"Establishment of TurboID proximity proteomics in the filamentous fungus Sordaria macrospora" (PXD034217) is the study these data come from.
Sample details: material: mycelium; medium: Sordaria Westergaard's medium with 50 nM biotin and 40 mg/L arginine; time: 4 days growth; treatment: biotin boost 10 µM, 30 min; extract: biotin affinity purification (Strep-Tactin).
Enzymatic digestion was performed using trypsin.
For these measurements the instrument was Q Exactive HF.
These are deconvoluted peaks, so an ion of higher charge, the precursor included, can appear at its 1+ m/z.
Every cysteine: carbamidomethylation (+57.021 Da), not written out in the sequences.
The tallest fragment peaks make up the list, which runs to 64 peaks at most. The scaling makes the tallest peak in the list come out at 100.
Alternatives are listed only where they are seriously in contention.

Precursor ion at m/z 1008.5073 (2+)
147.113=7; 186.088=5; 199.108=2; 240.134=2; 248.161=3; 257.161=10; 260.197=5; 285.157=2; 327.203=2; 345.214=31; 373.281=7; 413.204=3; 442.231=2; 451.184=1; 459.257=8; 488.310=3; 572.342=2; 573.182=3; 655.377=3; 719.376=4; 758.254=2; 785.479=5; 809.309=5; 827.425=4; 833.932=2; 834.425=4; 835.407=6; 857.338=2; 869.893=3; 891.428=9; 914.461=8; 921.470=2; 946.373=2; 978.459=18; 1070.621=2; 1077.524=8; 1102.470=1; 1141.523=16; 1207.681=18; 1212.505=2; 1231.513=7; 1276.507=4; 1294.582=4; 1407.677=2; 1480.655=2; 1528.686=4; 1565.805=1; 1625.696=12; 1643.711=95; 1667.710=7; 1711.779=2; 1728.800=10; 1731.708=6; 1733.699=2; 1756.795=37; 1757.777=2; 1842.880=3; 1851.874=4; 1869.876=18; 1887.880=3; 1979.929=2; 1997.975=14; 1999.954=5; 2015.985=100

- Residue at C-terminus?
  Lysine, symbol K.

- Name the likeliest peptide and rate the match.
  1. YGETGWDHREPSLDIIK (0.90)

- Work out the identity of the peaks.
  y1 at 147.113, y2 at 260.197, y3 at 373.281, y4 at 488.310, y7 at 785.479, y9 at 1070.621, y10 at 1207.681, y13 at 1565.805, y14++ at 833.932, b4 at 451.184, b7 at 809.309, b8 at 946.373, b9 at 1102.470, b10 at 1231.513, b13 at 1528.686, b14 at 1643.711, b15 at 1756.795, b16 at 1869.876, b14-H2O at 1625.696, b15-H2O++ at 869.893, b16-H2O at 1851.874, a15 at 1728.800, p at 2015.985, int PSLD at 413.204

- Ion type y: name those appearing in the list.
  y1, y2, y3, y4, y7, y9, y10, y13 and y14.

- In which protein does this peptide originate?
  Biotin carboxylase (SMACR_09567, A0A8S8ZG96), residues 1051 to 1067.